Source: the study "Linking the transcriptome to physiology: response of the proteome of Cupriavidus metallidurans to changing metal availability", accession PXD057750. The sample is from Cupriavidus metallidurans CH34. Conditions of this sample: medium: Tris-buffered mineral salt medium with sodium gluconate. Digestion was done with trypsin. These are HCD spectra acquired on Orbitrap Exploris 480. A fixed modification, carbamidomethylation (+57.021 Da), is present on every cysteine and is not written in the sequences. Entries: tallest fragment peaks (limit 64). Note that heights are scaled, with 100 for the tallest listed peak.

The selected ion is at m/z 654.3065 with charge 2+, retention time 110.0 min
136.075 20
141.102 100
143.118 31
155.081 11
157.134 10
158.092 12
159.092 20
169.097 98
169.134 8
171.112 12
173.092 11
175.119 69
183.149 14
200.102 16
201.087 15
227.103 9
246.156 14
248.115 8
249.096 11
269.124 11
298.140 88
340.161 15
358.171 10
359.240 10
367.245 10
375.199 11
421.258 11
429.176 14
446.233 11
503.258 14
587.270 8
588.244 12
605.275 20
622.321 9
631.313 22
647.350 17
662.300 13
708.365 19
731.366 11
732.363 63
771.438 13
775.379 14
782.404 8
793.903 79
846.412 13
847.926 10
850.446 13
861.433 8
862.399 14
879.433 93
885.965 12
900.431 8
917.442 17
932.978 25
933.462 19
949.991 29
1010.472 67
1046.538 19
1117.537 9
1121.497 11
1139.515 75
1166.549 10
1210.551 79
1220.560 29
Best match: PAEMFTQQAER, almost certain
Modifications: none
Formula: C55H86N16O19S
Monoisotopic mass: 1306.5976 Da
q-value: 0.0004
Source protein: Trigger factor (tig, Q1LM61)
Residues: 348-358
Species: Cupriavidus metallidurans
Precursor neutral mass: 1306.598 Da
Assignments: a2 at 141.102 | y1-NH3 at 158.092 | b2 at 169.097 | AE-CO internal at 173.092 | y1 at 175.119 | QA internal at 200.102 | AE internal at 201.087 | b3 at 298.140 | y3-NH3 at 358.171 | y3 at 375.199 | b4 at 429.176 | y4 at 503.258 | y5 at 631.313 | y6 at 732.363 | y7-NH3 at 862.399 | y7 at 879.433 | y8 at 1010.472 | y9-H2O at 1121.497 | y9 at 1139.515 | y10 at 1210.551